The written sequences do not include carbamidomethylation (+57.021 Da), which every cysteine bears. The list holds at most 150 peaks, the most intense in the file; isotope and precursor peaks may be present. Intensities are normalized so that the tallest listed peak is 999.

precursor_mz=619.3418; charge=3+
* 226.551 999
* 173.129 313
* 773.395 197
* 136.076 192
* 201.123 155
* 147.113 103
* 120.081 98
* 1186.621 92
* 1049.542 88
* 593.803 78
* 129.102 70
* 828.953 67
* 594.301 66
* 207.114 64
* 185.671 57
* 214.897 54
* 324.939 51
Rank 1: TVISGLVHYIPIEQMR
Assignment confidence: 0.90
Alternatives: none
Precursor mass error: +0.5 ppm
Intensity explained: 40%
Cleavages seen: 4 of 15
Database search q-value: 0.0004
Protein match: tRNA-binding domain-containing protein (FOMPIDRAFT_1111941, S8EQJ2)
Protein positions: 273-288
Precursor neutral mass: 1855.004 Da
Peak labels:
m/z 136.08: immonium Y
m/z 173.13: a2
m/z 201.12: b2
m/z 593.80: y9^2
m/z 594.30: y9^2 M+1
m/z 773.40: y6
m/z 1049.54: y8

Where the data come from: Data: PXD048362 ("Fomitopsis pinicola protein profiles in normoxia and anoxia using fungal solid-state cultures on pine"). This sample is of Fomitopsis pinicola origin. Cleavage enzyme: trypsin. Tandem mass spectra were obtained on Orbitrap Exploris 480.